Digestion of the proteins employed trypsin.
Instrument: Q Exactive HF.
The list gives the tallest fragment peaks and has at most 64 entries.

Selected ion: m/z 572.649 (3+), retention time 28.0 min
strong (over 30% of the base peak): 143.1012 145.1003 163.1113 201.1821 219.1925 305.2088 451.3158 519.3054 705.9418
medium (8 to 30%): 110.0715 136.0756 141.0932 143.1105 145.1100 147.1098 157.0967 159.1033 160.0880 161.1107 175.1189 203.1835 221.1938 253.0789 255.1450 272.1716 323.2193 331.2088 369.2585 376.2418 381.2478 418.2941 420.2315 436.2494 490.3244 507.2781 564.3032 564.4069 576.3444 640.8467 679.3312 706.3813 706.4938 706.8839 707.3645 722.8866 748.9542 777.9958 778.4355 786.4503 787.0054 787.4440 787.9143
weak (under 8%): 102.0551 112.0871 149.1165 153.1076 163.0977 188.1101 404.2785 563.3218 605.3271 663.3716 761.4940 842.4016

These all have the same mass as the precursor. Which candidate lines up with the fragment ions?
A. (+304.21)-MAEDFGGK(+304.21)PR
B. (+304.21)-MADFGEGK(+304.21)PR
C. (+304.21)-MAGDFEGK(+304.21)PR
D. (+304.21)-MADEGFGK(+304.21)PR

(+304.21)-MAGDFEGK(+304.21)PR, listed as C.

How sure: 99%
Assignments:
175.1189,y1
272.1716,y2
761.4940,y4
381.2478,y4++
519.3054,y6++
605.3271,y8++
640.8467,y9++
436.2494,b1
564.3032,b3
679.3312,b4
722.8866,b8++
255.1450,y2-NH3
102.0551,imm E
112.0871,imm R-NH3
305.2088,intact tag